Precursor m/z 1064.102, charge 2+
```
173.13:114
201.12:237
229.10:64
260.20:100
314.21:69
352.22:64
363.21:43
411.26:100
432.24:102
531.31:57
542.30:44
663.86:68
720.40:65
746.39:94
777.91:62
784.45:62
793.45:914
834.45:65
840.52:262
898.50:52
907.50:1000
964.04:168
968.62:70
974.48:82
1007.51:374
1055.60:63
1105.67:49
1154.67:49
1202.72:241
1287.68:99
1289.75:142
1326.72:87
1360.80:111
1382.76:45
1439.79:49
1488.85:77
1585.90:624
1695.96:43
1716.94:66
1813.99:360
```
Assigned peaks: y_2 +LK (260.20); y_4 +GD (432.24); y_5 +V (531.31); y_8 +PVL (840.52); y_9 +K (968.62); y_10 +H (1105.67); y_11 +P (1202.72); y_12 +S (1289.75); y_13 +A (1360.80); y_15 +GA (1488.85); y_16 +P (1585.90); y_16++ (793.45); y_17 +M (1716.94); y_18 +P (1813.99); y_18++ (907.50); y_19++ +L (964.04); b_2 +SL (201.12); b_3 +L (314.21); b_4 +P (411.26); b_5 +M (542.30); b_13 (1287.68); b_17 (1695.96); y_16-H2O++ (784.45); y_18-H2O++ (898.50); a_2 (173.13); internal PM (229.10); internal PHK (363.21)
Likeliest peptide: SLLPMPGAASPHKPVLVGDLK (confident, 99%)
Elemental formula: C97H163N25O26S
Calculated monoisotopic mass: 2126.1922 Da
Share of listed intensity explained: 82%
Cleavages seen: 14 of 20
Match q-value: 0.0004
Observed mass: 2126.189 Da

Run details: Biological source: Arabidopsis thaliana. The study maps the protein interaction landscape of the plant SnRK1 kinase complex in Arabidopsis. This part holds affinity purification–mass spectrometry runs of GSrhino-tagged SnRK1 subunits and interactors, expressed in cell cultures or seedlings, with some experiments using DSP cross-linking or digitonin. Digestion of the proteins employed trypsin.